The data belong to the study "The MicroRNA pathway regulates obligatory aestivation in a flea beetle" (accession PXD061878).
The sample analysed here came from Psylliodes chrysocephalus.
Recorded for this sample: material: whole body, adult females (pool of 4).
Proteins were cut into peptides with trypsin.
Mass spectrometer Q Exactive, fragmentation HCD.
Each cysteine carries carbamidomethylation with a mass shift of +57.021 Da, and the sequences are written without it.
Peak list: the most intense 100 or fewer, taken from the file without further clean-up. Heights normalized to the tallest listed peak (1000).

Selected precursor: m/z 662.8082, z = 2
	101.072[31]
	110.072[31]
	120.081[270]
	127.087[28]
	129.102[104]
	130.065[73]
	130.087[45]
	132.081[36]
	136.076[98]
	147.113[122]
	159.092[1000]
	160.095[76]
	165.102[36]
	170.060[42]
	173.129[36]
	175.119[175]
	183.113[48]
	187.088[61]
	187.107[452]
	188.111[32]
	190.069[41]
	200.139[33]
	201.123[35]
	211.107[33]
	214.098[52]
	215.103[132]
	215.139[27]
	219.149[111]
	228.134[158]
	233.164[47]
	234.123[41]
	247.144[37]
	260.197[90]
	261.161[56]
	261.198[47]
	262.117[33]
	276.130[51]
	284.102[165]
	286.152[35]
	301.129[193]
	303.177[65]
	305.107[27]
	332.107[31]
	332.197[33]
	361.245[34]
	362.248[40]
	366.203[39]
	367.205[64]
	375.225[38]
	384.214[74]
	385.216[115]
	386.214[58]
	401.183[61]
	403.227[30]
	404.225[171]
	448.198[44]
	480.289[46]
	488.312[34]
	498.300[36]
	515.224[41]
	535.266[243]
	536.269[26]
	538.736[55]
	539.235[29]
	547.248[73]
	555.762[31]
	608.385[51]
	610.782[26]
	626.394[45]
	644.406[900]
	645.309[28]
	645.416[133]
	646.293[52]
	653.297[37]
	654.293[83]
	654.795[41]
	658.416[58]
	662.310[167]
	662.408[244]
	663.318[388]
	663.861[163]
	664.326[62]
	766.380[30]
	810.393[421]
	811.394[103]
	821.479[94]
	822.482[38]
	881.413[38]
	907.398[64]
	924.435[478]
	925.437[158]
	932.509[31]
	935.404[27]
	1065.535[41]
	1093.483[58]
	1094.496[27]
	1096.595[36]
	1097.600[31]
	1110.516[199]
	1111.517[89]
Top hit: DVWNFQMTQR
How sure: 99%
Other possibilities: none in contention
Chemical formula: C58H85N17O17S; Theoretical neutral mass: 1323.6030 Da; Precursor error: -0.9 ppm; Share of listed intensity explained: 49%; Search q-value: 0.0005; Source protein: Beta-ureidopropionase (PSYICH_LOCUS9571, A0A9P0GEC2); Species: Psylliodes chrysocephalus; Order not shown by the fragments: D1-V2, F5-Q6
Annotation:
101.072 → Q immonium
120.081 → F immonium
159.092 → W immonium
160.095 → W immonium isotope
175.119 → y1
187.107 → a2
188.111 → a2 isotope
215.103 → b2
234.123 → internal-NF-CO
262.117 → internal-NF
286.152 → y2-NH3
301.129 → internal-WN
303.177 → y2
386.214 → y3-H2O
401.183 → b3
404.225 → y3
448.198 → internal-WNF
515.224 → b4
535.266 → y4
536.269 → y4 isotope
547.248 → y8-NH3++
555.762 → y8++
645.309 → y5-H2O
646.293 → y5-NH3
654.293 → parent-NH3++
654.795 → parent-NH3++ isotope
810.393 → y6
811.394 → y6 isotope
924.435 → y7
925.437 → y7 isotope
1093.483 → y8-NH3
1094.496 → y8-NH3 isotope
1110.516 → y8
1111.517 → y8 isotope
Further peaks fit a co-eluting peptide: FLAIDLGGSNYR, charge 2, m/z 663.35; its peaks: b2 261.161, b3 332.197, y6 653.297, y7 766.380, y8 881.413, y10 1065.535